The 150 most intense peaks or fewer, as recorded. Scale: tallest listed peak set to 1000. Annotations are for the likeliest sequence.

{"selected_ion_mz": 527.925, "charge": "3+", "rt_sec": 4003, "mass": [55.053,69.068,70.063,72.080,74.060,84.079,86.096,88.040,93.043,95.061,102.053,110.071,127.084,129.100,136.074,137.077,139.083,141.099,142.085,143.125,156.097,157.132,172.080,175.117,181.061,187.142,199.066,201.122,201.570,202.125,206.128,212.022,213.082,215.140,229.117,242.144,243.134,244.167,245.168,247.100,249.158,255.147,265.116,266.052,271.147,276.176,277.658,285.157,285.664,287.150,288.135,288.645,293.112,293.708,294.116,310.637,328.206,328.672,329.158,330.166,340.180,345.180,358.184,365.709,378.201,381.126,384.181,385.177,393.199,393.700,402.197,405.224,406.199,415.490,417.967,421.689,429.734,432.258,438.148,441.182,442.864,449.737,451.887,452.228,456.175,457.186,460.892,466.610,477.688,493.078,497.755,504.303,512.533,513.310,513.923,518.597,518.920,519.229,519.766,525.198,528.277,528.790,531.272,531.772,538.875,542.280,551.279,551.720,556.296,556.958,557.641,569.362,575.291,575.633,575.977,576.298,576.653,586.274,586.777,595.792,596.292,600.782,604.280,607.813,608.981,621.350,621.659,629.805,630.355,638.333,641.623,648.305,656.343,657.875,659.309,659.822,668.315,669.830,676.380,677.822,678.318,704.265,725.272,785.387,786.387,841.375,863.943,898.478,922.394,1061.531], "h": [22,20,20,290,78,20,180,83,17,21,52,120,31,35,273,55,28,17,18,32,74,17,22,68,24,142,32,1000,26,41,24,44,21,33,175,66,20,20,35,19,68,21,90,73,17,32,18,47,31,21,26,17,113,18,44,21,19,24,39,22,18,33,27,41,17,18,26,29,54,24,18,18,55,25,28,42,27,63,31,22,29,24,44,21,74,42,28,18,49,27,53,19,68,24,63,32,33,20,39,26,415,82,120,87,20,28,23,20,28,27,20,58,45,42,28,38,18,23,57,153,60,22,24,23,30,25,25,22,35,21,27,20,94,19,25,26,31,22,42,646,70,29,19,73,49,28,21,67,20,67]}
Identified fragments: 175.12 -> y1 +R, 432.26 -> y4 +GTV, 285.16 -> y5++ +H, 656.34 -> y6 +S, 328.67 -> y6++, 785.39 -> y7 +E, 393.20 -> y7++, 898.48 -> y8 +I, 449.74 -> y8++, 1061.53 -> y9 +Y, 531.27 -> y9++, 595.79 -> y10++ +E, 451.89 -> y11+++ +Y, 229.12 -> b2 +DI, 638.33 -> y6-H2O, 586.78 -> y10-H2O++, 668.32 -> y11-H2O++, 88.04 -> a1, 201.12 -> a2, 215.14 -> internal IE-CO, 243.13 -> internal IE, 265.12 -> internal YE-CO, 293.11 -> internal YE, 330.17 -> internal IES, 456.18 -> internal YEY, 72.08 -> imm V, 74.06 -> imm T, 86.10 -> imm L/I, 102.05 -> imm E, 110.07 -> imm H, 136.07 -> imm Y, 137.08 -> imm Y M+1, 202.13 -> a2 M+1, 294.12 -> internal YE M+1, 393.70 -> y7++ M+1, 531.77 -> y9++ M+1, 596.29 -> y10++ M+1, 786.39 -> y7 M+1
Possible identities:
1. DIYEYIESHGTVR | 0.99
PTMs: none; Molecular formula: C70H104N18O24; Theoretical neutral mass: 1580.7471 Da; Bonds covered: 9 of 12; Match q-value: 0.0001; From protein: Acetyl transferase (hat-1, I3R862); Organism: Haloferax mediterranei; Observed mass: 1580.753 Da

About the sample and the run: In terms of species, the sample is from Haloferax mediterranei ATCC 33500. The study characterises the membrane proteome of the haloarchaeon Haloferax mediterranei grown anaerobically with nitrate (denitrifying conditions). Membranes were solubilised with Triton X-100 into micelles, which were enriched for denitrification enzymes by two anion-exchange chromatography steps, and the crude extract and eluates were analysed by LC-MS/MS. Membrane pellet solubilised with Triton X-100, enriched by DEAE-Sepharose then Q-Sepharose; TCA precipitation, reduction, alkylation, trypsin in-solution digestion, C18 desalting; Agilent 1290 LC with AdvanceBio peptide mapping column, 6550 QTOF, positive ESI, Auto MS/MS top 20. The peptides result from digestion with trypsin. Fragmentation | CID.